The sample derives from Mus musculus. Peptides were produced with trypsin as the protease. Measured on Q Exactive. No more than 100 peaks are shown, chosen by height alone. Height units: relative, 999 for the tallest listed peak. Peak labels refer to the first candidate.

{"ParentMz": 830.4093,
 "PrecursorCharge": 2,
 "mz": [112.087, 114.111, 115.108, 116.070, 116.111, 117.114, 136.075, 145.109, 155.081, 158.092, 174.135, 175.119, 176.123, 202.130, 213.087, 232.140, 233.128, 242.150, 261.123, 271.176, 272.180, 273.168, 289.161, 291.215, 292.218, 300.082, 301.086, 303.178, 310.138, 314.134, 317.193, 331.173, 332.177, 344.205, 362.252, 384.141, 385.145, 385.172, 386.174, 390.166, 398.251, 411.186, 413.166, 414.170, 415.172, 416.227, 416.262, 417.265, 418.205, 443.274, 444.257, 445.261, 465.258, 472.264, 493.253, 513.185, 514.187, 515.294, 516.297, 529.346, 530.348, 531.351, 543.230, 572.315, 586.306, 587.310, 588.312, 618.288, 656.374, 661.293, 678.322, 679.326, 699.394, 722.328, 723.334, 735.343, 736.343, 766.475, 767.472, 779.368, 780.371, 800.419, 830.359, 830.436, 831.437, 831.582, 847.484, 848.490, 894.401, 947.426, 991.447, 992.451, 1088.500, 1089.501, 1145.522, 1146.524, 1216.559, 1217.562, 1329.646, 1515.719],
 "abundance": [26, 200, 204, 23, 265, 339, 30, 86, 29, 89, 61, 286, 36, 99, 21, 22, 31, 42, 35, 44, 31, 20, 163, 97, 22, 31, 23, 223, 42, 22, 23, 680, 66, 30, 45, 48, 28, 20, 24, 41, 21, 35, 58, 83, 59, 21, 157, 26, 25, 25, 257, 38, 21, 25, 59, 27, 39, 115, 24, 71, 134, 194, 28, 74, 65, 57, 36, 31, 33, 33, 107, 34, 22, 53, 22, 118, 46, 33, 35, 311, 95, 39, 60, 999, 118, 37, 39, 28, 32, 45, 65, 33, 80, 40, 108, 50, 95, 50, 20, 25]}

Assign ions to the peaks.
b2 at 331.173, reporter ion at 117.114, y7 at 779.368, y1 at 175.119, reporter ion at 116.111, b3 at 444.257, a2 at 303.178, reporter ion at 115.108, reporter ion at 114.111, y3 at 289.161, a3 at 416.262, b4 at 515.294, y11 at 1145.522, y6 at 678.322, b1 at 202.130, y7+i at 780.371, y12 at 1216.559, y1-NH3 at 158.092, whole tag at 145.109, y10 at 1088.500, b5 at 572.315, b2+i at 332.177, y9 at 991.447, a1 at 174.135, y11+i at 1146.524, y12+i at 1217.562, internal-PPD at 310.138, internal-IAG at 242.150, internal-PYE at 390.166, y10+i at 1089.501, b3+i at 445.261, y1+i at 176.123, internal-PPDT at 411.186, internal-PY at 261.123, y6+i at 679.326, y9+i at 992.451, y6-NH3 at 661.293, y8 at 894.401, internal-PY-CO at 233.128, Y immonium at 136.075, internal-GP at 155.081, a3+i at 417.265, R-NH3 immonium at 112.087, y4 at 418.205, b4+i at 516.297, y2 at 232.140, internal-PDT at 314.134, internal-PD at 213.087, y13 at 1329.646

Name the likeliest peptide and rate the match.
(+144.10)-GEIAGPPDTPYEGGR (confident)